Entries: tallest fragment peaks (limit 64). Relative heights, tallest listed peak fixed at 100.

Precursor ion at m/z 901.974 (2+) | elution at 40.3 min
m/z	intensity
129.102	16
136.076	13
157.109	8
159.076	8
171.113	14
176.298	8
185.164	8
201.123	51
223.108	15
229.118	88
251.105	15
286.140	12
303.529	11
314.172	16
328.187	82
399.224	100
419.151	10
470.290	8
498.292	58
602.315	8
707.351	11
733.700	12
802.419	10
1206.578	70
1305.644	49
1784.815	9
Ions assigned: 707.351 is y6; 1206.578 is y11; 1305.644 is y12; 229.118 is b2; 328.187 is b3; 399.224 is b4; 498.292 is b5; 129.102 is y1-H2O; 602.315 is y5-H2O; 802.419 is y7-H2O; 201.123 is a2; 171.113 is int(VA); 286.140 is int(VGE); 314.172 is int(EAL)
First choice: DLVAVVGEEALSETDKK
Confidence: 0.90
Alternatives: nothing close
Matched intensity: 82%; Bonds covered: 6 of 16; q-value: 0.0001; Protein: A-type ATP synthase subunit B (atpB, Q8U4A5); Protein positions: 384-400; Residues whose order the peaks leave open: D1-L2, G7-L11, S12-K17

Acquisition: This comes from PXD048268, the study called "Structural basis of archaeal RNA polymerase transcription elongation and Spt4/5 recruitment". Organism of origin: Pyrococcus furiosus. Digestion of the proteins employed trypsin. Run on Q Exactive HF.